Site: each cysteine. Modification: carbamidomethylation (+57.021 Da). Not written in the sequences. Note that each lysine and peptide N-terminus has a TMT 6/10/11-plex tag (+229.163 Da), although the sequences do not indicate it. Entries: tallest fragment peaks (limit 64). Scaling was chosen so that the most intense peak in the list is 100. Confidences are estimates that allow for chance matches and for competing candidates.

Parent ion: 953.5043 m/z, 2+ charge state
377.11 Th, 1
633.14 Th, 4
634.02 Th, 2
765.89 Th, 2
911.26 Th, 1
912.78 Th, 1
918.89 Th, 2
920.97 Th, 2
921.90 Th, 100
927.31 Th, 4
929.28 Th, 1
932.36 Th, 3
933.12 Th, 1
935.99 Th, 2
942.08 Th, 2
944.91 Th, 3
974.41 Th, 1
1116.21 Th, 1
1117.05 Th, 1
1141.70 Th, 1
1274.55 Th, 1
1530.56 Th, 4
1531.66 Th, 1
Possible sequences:
1. M(+15.99)PLGFTFSFPCK | probable, 90%
Elemental formula: C84[13C]8H138N16[15N]2O21S2
Matched intensity: 9%
Bonds covered: 3 of 11
Protein match: Hexokinase-1 (Hk1, P17710)
Location: 652-663
Taxon: Mus musculus
Precursor neutral mass: 1904.994 Da
Labelled peaks: 377.11 b1 | 633.14 y3 | 634.02 y3 M+1 | 1530.56 b11 | 1531.66 b11 M+1

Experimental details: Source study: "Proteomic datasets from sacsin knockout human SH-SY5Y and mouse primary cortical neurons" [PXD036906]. Sample from Mus musculus. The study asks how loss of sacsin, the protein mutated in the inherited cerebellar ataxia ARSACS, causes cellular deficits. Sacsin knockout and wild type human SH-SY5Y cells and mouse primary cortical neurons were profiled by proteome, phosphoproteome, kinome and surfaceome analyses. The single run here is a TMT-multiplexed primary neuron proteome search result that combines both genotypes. Digested with trypsin. Precursor fragmentation: CID. Low-resolution MS/MS; allow 0.5 m/z on fragment masses.